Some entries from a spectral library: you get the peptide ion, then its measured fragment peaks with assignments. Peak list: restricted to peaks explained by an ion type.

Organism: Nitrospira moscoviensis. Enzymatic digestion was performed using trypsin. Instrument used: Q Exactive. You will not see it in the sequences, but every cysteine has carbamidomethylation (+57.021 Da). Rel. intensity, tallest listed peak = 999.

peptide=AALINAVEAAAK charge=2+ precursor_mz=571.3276
pk 84.045 19 "imm(E-18)"
pk 84.081 41 "imm(K-17)"
pk 86.097 999 "imm(L/I)"
pk 102.055 17 "imm(E)"
pk 115.086 64 "a2"
pk 129.102 54 "y1-18"
pk 130.086 24 "y1-17"
pk 143.081 91 "b2"
pk 147.112 58 "y1"
pk 157.133 12 "int AL-28"
pk 171.112 15 "int AV"
pk 185.128 18 "int AL"
pk 186.087 25 "int NA"
pk 201.123 18 "y2-17"
pk 218.149 30 "y2"
pk 228.133 18 "int IN"
pk 229.117 17 "int VE"
pk 256.164 187 "b3"
pk 285.154 31 "int NAV"
pk 289.185 41 "y3"
pk 299.172 17 "int INA"
pk 300.155 18 "int AVE"
pk 360.222 59 "y4"
pk 414.195 13 "int NAVE"
pk 489.263 50 "y5"
pk 588.330 39 "y6"
pk 659.368 49 "y7"
pk 773.409 129 "y8"
pk 886.494 38 "y9"
Confidence: 99%

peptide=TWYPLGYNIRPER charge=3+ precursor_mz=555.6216
pk 136.075 519 "imm(Y)"
pk 143.117 80 "int LG-28"
pk 159.091 70 "imm(W)"
pk 171.112 139 "int LG"
pk 175.118 579 "y1"
pk 183.148 212 "int PL-28"
pk 211.143 93 "int PL"
pk 260.138 767 "a2"
pk 288.133 523 "b2"
pk 401.214 154 "y3"
pk 405.560 70 "y10(3+)"
pk 502.767 149 "y8(2+)"
pk 559.307 139 "y9(2+)"
pk 607.830 999 "y10(2+)"
pk 680.853 105 "y11-17(2+)"
pk 689.364 559 "y11(2+)"
Confidence: 99%

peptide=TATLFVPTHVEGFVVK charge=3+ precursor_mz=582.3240
pk 129.102 350 "y1-18"
pk 130.086 220 "y1-17"
pk 145.096 999 "a2"
pk 147.112 335 "y1"
pk 169.133 144 "int VP-28"
pk 171.112 80 "int PT-28"
pk 173.091 677 "b2"
pk 173.127 55 "y3(2+)"
pk 187.143 677 "int TL-28"
pk 197.127 170 "int VP"
pk 199.107 66 "int PT"
pk 215.138 504 "int TL"
pk 219.148 272 "int FV-28"
pk 233.163 158 "int LF-28"
pk 246.180 182 "y2"
pk 247.144 67 "int FV"
pk 256.128 301 "b3-18"
pk 261.158 179 "int LF"
pk 274.138 162 "b3"
pk 318.155 78 "int PTH-18"
pk 336.165 107 "int PTH"
pk 362.205 192 "int TLF"
pk 435.233 83 "int VPTH"
pk 457.756 320 "y8(2+)"
pk 508.281 106 "y9(2+)"
pk 549.339 84 "y5"
pk 556.806 489 "y10(2+)"
pk 564.279 65 "int PTHVE"
pk 606.342 87 "y11(2+)"
pk 678.382 182 "y6"
pk 777.444 195 "y7"
pk 914.509 111 "y8"
pk 1112.604 332 "y10"
Confidence: 99%

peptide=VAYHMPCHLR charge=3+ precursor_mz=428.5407
pk 104.053 77 "imm(M)"
pk 110.071 848 "imm(H)"
pk 133.043 168 "imm(C(cam))"
pk 136.075 417 "imm(Y)"
pk 143.118 303 "a2"
pk 171.112 179 "b2"
pk 175.118 224 "y1"
pk 288.202 130 "y2"
pk 341.673 127 "y5(2+)"
pk 372.166 320 "int AYH"
pk 395.148 68 "int PCH"
pk 425.261 112 "y3"
pk 432.166 101 "int YHM"
pk 475.725 104 "y7(2+)"
pk 592.771 72 "y9(2+)"
pk 665.312 77 "y5-17"
pk 682.342 999 "y5"
pk 813.380 366 "y6"
Confidence: 99%

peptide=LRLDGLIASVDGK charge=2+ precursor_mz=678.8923
pk 129.102 599 "y1-18"
pk 130.086 211 "y1-17"
pk 147.112 327 "y1"
pk 186.122 169 "y2-18"
pk 187.106 110 "y2-17"
pk 204.133 999 "y2"
pk 253.164 134 "b2-17"
pk 258.144 55 "int ASV"
pk 270.189 70 "b2"
pk 301.150 72 "y3-18"
pk 302.131 54 "y3-17"
pk 319.159 354 "y3"
pk 498.301 303 "b4"
pk 505.260 116 "y5"
pk 576.299 125 "y6"
pk 668.404 200 "b6"
pk 781.490 219 "b7"
pk 852.526 173 "b8"
pk 859.489 62 "y9"
pk 921.555 113 "b9-18"
pk 939.564 165 "b9"
pk 1153.651 356 "b11"
Confidence: 99%

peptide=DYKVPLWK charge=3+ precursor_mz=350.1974
pk 84.081 564 "imm(K-17)"
pk 86.097 633 "imm(L/I)"
pk 88.039 184 "a1"
pk 129.102 999 "y1-18"
pk 130.086 160 "y1-17"
pk 136.075 180 "imm(Y)"
pk 147.112 191 "y1"
pk 159.091 231 "imm(W)"
pk 251.102 172 "a2"
pk 272.167 180 "y4(2+)"
pk 333.191 314 "y2"
pk 407.190 77 "b3"
pk 506.256 218 "b4"
pk 543.325 109 "y4"
Confidence: 98%